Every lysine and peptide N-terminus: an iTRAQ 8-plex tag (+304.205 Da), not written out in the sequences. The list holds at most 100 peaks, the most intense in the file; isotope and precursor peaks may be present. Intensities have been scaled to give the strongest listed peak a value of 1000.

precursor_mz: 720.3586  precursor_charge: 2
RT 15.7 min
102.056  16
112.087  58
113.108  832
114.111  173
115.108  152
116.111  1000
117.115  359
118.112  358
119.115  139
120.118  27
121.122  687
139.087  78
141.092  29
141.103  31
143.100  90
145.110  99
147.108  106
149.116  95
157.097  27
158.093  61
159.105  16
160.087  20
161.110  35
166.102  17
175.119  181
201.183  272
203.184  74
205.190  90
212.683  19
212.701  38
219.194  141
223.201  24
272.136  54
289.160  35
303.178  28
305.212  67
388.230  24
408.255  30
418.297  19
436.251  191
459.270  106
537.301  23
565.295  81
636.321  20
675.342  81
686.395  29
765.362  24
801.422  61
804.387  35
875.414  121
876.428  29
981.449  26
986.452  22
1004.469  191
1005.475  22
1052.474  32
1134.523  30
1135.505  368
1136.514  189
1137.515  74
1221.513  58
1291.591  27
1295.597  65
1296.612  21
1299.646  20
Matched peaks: 116.111 [reporter]; 113.108 [reporter]; 121.122 [reporter]; 117.115 [reporter]; 118.112 [reporter]; 1004.469 [y10]; 436.251 [b1]; 175.119 [y1]; 114.111 [reporter]; 115.108 [reporter]; 119.115 [reporter]; 875.414 [y9]; 459.270 [y5]; 565.295 [b2]; 675.342 [y7]; 305.212 [cleaved tag]; 158.093 [y1-NH3]; 112.087 [imm R-NH3]; 272.136 [y3-NH3]; 289.160 [y3]; 804.387 [y8]; 1052.474 [b7]; 408.255 [a1]; 120.118 [reporter]; 981.449 [b6]; 388.230 [y4]; 765.362 [b4]; 537.301 [a2]; 986.452 [y10-H2O]; 1005.475 [y10 isotope]; 636.321 [b3]; 102.056 [imm E]
Putative peptide: MEAESEAVGGR
Reliability: 0.99
Elemental formula: C51[13C]7H98N17[15N]O22S
Monoisotopic mass: 1438.7029 Da
Intensity explained: 69%
Cleavages seen: 8 of 10
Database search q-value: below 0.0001
Protein match: Heteroous nuclear ribonucleoprotein U like 1 (A0A3Q1F379)
Precursor neutral mass: 1438.703 Da
Stretches of unproven order: S5-E6

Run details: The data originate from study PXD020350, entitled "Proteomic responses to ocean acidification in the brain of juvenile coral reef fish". Sample species: Acanthochromis polyacanthus. Sample conditions: material: whole brain; time: juvenile, 5 weeks old; extract: protein, tryptic peptides, SCX fractionated; mixed channels: control and elevated CO2 (short-term, long-term, inter-generational) for sensitive and tolerant parental phenotypes. Cleavage enzyme: trypsin. The mass spectrometer was Q Exactive HF.